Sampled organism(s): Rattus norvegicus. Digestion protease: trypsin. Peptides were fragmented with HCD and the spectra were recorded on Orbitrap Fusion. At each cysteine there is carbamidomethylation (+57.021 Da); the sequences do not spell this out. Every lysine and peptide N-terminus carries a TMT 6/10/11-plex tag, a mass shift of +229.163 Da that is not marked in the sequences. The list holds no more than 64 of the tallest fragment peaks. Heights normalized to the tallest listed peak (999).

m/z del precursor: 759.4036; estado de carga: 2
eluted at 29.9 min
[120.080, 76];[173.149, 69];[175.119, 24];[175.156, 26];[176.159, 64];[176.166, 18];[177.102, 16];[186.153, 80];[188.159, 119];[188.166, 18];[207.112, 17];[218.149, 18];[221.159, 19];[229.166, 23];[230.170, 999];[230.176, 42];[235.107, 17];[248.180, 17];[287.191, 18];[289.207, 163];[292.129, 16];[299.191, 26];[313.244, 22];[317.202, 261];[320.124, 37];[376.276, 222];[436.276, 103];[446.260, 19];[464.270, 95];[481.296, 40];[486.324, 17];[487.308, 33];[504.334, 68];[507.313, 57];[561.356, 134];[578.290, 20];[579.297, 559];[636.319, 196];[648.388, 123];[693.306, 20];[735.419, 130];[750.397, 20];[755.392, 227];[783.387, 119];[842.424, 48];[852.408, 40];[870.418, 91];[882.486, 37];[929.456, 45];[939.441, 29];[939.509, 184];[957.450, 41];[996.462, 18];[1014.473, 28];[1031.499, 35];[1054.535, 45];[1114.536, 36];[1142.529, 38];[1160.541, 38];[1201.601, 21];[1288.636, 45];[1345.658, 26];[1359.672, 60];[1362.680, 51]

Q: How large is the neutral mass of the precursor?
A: In daltons, 1516.793, from (m/z − 1.00728) × 2.

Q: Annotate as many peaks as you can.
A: {"y1": 376.276, "y2": 504.334, "y3": 561.356, "y4": 648.388, "y5": 735.419, "y6": 882.486, "y7": 939.509, "y8": 1054.535, "y9": 1201.601, "b1": 317.202, "b2": 464.270, "b3": 579.297, "b4": 636.319, "b5": 783.387, "b6": 870.418, "b7": 957.450, "b8": 1014.473, "b9": 1142.529, "y2-H2O": 486.324, "y2-NH3": 487.308, "b2-H2O": 446.260, "b6-H2O": 852.408, "b7-H2O": 939.441, "b8-H2O": 996.462, "a1": 289.207, "a2": 436.276, "a5": 755.392, "a6": 842.424, "a7": 929.456, "a9": 1114.536, "parent-H2O^2+": 750.397, "int. FS-CO": 207.112, "int. FS": 235.107, "int. GFS": 292.129, "int. FDG": 320.124, "imm. F": 120.080, "intact tag": 230.170}

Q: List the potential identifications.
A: SFDGFSSGQK
Confidence: high, 99%

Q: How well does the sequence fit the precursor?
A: Referenced to the computed m/z of 759.4037, the error is -0.1 ppm.

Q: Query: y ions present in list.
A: y1, y2, y3, y4, y5, y6, y7, y8 and y9.

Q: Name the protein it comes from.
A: Heme-binding protein 2 (Hebp2, A6JPA3), residues 139 to 148.

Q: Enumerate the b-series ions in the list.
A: b1, b2, b3, b4, b5, b6, b7, b8 and b9.